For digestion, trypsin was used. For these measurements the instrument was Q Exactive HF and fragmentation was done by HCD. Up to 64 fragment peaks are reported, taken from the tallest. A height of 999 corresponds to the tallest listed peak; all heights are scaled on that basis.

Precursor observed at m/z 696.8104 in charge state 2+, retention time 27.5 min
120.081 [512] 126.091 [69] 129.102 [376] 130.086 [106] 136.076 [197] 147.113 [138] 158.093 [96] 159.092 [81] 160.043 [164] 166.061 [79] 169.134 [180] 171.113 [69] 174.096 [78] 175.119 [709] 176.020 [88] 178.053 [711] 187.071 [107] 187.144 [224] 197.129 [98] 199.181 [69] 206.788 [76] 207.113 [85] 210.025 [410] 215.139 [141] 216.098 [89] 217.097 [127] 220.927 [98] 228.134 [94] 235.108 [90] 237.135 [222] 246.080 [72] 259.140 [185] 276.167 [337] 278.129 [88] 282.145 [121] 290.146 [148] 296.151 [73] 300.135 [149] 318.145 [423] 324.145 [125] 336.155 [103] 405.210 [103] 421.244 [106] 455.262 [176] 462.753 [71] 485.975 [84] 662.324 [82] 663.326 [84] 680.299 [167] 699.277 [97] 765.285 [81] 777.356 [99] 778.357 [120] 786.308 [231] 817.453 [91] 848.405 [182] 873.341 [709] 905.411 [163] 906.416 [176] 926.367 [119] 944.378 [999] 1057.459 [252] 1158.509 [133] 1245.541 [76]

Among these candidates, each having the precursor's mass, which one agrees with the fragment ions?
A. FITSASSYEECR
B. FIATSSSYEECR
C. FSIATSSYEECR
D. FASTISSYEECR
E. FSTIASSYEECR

E, i.e. FSTIASSYEECR.

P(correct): 99%
Labelled peaks: F immonium = 120.081, Y immonium = 136.076, y1-NH3 = 158.093, y1 = 175.119, TI-CO internal = 187.144, TI-H2O internal = 197.129, a2 = 207.113, TI internal = 215.139, b2-H2O = 217.097, b2 = 235.108, y2 = 278.129, b3-H2O = 318.145, b3 = 336.155, y5 = 699.277, y6 = 786.308, y7 = 873.341, y8-H2O = 926.367, y8 = 944.378, y9 = 1057.459, y10 = 1158.509, y11 = 1245.541